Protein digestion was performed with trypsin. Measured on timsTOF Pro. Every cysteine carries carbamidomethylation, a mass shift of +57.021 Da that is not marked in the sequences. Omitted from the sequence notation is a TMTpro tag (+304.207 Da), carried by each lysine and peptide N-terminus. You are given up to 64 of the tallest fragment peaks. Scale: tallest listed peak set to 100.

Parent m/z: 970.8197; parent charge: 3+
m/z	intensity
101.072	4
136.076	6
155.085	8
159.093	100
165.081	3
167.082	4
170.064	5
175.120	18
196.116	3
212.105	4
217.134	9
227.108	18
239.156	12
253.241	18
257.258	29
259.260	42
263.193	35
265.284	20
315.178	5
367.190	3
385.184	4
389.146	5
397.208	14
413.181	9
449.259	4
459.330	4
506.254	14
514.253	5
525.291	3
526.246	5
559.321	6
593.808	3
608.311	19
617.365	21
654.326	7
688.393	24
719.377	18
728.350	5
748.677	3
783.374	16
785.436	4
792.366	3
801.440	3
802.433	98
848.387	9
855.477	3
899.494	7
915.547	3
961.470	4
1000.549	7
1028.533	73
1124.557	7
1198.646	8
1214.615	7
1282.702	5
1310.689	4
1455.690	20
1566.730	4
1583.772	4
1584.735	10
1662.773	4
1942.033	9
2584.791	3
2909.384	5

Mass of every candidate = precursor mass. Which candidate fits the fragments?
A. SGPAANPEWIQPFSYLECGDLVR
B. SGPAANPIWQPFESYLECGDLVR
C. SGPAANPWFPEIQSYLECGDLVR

The answer is SGPAANPEWIQPFSYLECGDLVR, option A.

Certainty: 0.99
Fragment annotation:
| m/z | ion |
|---|---|
| 159.093 | immonium W |
| 802.433 | b6 |
| 1028.533 | b8 |
| 688.393 | b5 |
| 617.365 | b4 |
| 1455.690 | y12 |
| 608.311 | int PFSYL |
| 175.120 | y1 |
| 783.374 | y13-H2O²⁺ |
| 413.181 | int PEW |
| 848.387 | y7 |
| 1214.615 | b9 |
| 899.494 | b7 |
| 654.326 | int PEWIQ |
| 1124.557 | y9 |
| 136.076 | immonium Y |
| 559.321 | y5 |
| 728.350 | y12²⁺ |
| 1583.772 | y13 |
| 1310.689 | b10-NH3 |
| 961.470 | y8 |
| 101.072 | immonium Q |
| 1566.730 | y13-NH3 |
| 449.259 | b2 |
| 212.105 | int NP |
| 792.366 | y13²⁺ |